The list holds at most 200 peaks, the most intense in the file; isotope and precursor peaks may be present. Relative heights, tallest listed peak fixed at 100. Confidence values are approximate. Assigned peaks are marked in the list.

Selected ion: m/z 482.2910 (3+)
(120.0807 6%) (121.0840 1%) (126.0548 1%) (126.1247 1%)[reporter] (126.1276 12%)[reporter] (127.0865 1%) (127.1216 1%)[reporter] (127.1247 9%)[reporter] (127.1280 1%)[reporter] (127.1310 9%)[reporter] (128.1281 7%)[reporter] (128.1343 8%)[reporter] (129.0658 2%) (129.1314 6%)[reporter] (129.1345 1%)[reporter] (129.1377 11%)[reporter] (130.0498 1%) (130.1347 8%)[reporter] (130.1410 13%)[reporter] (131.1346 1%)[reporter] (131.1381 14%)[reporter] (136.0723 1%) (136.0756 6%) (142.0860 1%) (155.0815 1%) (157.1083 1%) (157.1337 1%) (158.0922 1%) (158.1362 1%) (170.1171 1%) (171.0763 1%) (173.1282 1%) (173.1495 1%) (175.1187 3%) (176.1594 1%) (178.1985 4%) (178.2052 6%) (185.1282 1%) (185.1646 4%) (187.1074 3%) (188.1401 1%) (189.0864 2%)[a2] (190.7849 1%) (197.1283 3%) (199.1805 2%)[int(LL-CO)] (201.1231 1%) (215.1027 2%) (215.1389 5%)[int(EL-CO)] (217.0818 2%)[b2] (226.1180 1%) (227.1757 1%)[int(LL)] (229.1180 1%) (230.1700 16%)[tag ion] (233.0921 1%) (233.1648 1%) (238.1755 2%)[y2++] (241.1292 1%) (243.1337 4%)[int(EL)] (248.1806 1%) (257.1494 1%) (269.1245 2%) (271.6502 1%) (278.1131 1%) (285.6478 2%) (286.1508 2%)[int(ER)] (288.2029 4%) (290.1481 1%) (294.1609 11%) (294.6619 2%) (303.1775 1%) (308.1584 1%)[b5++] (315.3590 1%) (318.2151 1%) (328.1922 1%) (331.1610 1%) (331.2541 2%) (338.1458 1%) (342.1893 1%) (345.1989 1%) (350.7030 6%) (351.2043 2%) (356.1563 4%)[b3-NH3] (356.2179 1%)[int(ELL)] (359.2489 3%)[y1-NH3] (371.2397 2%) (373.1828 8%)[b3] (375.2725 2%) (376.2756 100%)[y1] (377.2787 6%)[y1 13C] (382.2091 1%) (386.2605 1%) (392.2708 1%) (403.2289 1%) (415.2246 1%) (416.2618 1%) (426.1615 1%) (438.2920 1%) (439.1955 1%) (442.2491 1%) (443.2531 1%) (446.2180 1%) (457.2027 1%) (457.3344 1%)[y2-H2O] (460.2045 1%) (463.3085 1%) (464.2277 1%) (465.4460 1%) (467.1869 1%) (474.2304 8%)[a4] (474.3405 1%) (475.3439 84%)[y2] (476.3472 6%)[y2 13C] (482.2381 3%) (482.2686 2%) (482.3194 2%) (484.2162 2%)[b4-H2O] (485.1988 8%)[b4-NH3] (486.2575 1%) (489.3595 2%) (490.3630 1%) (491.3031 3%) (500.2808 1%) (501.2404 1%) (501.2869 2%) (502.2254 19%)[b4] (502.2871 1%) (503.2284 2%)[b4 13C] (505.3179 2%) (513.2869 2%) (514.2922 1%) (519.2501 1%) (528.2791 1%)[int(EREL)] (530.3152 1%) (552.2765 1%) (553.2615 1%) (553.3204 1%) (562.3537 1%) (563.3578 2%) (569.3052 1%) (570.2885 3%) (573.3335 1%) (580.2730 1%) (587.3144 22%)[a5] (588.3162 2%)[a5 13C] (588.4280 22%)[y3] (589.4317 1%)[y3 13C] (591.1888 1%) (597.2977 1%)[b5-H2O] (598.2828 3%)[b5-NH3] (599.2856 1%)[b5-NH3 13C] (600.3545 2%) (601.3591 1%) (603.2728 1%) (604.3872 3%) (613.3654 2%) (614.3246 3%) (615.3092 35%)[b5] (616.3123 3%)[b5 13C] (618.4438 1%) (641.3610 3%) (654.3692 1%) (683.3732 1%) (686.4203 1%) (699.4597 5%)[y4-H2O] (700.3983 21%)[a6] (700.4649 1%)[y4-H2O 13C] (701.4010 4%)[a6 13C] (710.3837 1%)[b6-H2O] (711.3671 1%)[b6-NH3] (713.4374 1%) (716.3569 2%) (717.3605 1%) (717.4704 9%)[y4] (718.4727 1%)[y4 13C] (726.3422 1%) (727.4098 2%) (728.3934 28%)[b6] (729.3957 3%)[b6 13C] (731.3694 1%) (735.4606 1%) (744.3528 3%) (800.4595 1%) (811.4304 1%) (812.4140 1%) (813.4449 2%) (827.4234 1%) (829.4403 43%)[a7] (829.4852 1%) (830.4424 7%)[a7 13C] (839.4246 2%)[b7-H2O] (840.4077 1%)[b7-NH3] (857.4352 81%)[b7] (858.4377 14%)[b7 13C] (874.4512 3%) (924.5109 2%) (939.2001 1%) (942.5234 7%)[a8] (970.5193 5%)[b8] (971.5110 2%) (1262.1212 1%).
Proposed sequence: SERELLEIVK[+229.1629] (prob. 99%)
Calculated monoisotopic mass: 1443.8500 Da
Source protein: S-adenosylmethionine synthase isoform type-2 (Mat2a, Q3THS6)
Residues: 341-350
Neutral mass: 1443.851 Da

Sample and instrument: Taxonomy: Mus musculus. The sample: run type: fraction series; material: liver; genotype: Hlcs floxed; time: 24 h fasted; tmt mix: eGFP-injected control and iCre-injected Hlcs liver knockout; fraction: 19. Cleavage enzyme: trypsin. Acquired on Orbitrap Fusion Lumos with HCD.